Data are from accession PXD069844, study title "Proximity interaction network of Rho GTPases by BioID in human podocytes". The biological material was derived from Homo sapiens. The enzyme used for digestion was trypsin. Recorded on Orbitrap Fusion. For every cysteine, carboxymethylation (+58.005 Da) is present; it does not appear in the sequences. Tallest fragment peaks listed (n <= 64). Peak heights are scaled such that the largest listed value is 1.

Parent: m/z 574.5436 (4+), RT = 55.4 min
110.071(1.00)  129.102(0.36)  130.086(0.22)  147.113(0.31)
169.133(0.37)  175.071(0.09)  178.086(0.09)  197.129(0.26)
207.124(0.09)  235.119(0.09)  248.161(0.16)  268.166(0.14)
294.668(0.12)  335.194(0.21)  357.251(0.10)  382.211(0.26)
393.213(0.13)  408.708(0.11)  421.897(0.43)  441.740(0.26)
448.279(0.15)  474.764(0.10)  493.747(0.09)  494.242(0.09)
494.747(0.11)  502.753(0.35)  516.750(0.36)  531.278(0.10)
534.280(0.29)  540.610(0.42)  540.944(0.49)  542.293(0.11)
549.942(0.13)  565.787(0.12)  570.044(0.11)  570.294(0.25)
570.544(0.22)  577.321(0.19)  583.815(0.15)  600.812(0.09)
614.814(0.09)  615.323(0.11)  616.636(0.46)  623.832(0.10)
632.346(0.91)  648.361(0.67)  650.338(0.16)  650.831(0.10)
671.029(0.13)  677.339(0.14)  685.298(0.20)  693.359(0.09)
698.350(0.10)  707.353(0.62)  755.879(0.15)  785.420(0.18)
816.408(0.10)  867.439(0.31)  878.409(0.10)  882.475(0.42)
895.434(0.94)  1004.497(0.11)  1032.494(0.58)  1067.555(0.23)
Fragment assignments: 147.11 -> y1, 248.16 -> y2, 335.19 -> y3, 448.28 -> y4, 577.32 -> y5, 648.36 -> y6, 785.42 -> y7, 393.21 -> y7^2, 882.48 -> y8, 441.74 -> y8^2, 1067.56 -> y10, 534.28 -> y10^2, 583.82 -> y11^2, 632.35 -> y12^2, 421.90 -> y12^3, 685.30 -> b5, 895.43 -> b7, 1032.49 -> b8, 516.75 -> b8^2, 614.81 -> b10^2, 650.34 -> b11^2, 707.35 -> b12^2, 755.88 -> b13^2, 549.94 -> b14^3, 616.64 -> b16^3, 129.10 -> y1-H2O, 130.09 -> y1-NH3, 623.83 -> y12-NH3^2, 878.41 -> b7-NH3, 698.35 -> b12-H2O^2, 867.44 -> a7, 1004.50 -> a8, 570.04 -> precursor-H2O^4, 570.29 -> precursor-NH3^4, 169.13 -> internal PV-CO, 197.13 -> internal PV, 207.12 -> internal HP-CO, 235.12 -> internal HP, 268.17 -> internal PVA, 382.21 -> internal PVAN, 110.07 -> imm(H), 570.54 -> precursor-NH3^4 13C
What it could be:
  (fo)-EQDQRPLHPVANPHAEISTK (80%)
Precursor neutral mass: 2294.145 Da